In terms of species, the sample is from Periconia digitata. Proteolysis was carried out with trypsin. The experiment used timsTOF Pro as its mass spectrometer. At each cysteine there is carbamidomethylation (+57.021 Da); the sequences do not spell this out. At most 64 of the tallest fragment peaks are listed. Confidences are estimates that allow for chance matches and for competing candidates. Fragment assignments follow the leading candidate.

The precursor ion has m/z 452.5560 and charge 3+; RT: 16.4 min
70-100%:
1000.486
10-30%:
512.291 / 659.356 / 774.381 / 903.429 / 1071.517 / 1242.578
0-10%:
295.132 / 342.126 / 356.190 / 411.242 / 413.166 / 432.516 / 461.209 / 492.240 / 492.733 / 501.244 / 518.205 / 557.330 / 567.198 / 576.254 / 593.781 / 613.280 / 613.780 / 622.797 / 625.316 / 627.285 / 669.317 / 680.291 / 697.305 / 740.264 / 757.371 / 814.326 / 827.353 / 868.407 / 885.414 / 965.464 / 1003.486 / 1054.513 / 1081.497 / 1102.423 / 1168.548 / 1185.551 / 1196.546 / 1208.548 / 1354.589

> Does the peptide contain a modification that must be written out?
No modification to report.

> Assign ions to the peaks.
342.126 (int. PED), 356.190 (b4), 411.242 (y3), 413.166 (int. APED), 512.291 (y4), 613.280 (y11-NH3^2), 659.356 (y5), 669.317 (a7), 680.291 (b7-NH3), 697.305 (b7), 774.381 (y6), 827.353 (b8-NH3), 885.414 (y7-H2O), 903.429 (y7), 1000.486 (y8), 1071.517 (y9), 1168.548 (y10-NH3), 1185.551 (y10), 1242.578 (y11)

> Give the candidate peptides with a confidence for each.
1. IGNAPEDFTVHR 0.99

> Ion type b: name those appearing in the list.
b4 and b7.

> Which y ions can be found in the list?
y3, y4, y5, y6, y7, y8, y9, y10 and y11.

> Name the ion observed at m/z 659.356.
The peak at m/z 659.356 is the ion y5, which here means the last 5 residues (FTVHR), charge 1+.

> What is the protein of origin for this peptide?
2-oxoglutarate dehydrogenase, mitochondrial (PDIGIT_LOCUS3698, A0A9W4U744), residues 646 to 657.